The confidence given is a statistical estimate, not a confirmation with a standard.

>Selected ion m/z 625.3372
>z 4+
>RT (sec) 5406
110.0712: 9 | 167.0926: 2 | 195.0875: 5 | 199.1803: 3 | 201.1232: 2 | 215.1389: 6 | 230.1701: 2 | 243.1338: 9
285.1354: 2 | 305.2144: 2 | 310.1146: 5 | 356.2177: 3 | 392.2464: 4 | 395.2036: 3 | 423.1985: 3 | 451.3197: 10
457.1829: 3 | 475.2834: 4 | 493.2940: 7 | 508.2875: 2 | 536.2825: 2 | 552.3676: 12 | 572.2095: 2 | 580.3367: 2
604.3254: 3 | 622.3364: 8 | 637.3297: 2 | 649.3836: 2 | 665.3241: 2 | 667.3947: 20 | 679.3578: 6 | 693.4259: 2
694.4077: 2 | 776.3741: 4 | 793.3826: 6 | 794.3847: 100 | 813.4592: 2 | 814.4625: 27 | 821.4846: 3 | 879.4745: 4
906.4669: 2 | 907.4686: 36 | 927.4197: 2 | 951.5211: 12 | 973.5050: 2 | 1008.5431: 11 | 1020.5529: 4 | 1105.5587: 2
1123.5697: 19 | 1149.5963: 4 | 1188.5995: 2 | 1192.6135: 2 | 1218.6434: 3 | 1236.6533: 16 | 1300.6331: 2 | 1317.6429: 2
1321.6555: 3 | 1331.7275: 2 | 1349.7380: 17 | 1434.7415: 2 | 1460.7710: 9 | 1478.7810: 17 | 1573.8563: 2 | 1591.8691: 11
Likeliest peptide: [+304.2071]-STEGDILELIDGHFDTK[+304.2071]
Confidence in the match: secure
Lower-ranked matches: -
Modified residues: a TMTpro tag on the N-terminus and a TMTpro tag on K17; Precursor mass error: -0.0 ppm; Bond coverage: 16 of 16; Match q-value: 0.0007; Source protein: Enolase-phosphatase E1 (Enoph1, Q5PPH0); Protein positions: 164-180; Order taken from the database: none
Peak identities:
451.32,y1
552.37,y2
667.39,y3
814.46,y4
951.52,y5
1008.54,y6
1123.57,y7
1236.65,y8
1349.74,y9
1478.78,y10
1591.87,y11
392.25,b1
493.29,b2
622.34,b3
679.36,b4
794.38,b5
907.47,b6
1020.55,b7
1149.60,b8
649.38,y3-H2O
1105.56,y7-H2O
1218.64,y8-H2O
1331.73,y9-H2O
1460.77,y10-H2O
1573.86,y11-H2O
475.28,b2-H2O
604.33,b3-H2O
776.37,b5-H2O
879.47,a6
167.09,int. GH-CO
195.09,int. GH
215.14,int. LE-CO
243.13,int. LE
285.14,int. HF
310.11,int. DGH
356.22,int. ILE
423.20,int. IDGH
457.18,int. DGHF
110.07,immonium H
305.21,intact tag

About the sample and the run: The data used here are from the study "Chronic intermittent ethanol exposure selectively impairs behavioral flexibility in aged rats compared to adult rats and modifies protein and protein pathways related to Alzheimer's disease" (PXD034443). Sample from Rattus norvegicus. Digested with trypsin. Measured on Q Exactive HF.